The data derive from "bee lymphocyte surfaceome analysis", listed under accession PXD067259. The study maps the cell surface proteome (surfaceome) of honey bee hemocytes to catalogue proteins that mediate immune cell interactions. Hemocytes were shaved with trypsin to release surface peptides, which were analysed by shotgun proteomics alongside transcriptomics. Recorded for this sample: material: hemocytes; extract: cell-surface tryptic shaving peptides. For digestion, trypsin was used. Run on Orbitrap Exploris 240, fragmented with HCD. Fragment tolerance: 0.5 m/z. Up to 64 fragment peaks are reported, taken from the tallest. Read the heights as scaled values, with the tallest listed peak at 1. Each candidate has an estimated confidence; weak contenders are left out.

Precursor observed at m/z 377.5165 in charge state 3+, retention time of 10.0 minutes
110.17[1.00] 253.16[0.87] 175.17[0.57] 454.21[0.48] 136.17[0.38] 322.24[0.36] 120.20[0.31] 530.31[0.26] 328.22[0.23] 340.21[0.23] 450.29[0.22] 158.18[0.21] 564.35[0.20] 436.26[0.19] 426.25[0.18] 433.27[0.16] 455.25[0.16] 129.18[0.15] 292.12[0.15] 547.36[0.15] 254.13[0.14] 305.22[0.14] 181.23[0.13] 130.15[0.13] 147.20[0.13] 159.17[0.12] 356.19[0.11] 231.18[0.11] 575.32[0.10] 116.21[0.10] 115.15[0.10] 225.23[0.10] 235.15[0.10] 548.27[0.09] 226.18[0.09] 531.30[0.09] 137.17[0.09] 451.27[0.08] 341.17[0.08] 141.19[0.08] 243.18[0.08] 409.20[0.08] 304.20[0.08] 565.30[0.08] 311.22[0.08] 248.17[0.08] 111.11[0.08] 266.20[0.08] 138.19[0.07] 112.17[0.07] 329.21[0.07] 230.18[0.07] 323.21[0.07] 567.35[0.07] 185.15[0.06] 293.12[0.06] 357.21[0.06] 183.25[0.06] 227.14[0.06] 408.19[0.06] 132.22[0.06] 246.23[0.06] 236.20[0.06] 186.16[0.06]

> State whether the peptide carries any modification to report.
No reportable modification.

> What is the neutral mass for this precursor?
Computed: 1129.528 Da. Method: (m/z − 1.00728) × 3.

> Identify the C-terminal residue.
Arginine, symbol R.

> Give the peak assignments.
175.17 y1 +R, 322.24 y2 +F, 450.29 y3 +Q, 564.35 y4 +N, 253.16 b2 +HD, 340.21 b3 +S, 454.21 b4 +N, 567.35 b5 +L, 158.18 y1-NH3, 304.20 y2-H2O, 305.22 y2-NH3, 433.27 y3-NH3, 235.15 b2-H2O, 110.17 immonium H, 120.20 immonium F, 451.27 y3 isotope, 455.25 b4 isotope, 565.30 y4 isotope

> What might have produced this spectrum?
{"HDSNLNQFR": "confident"}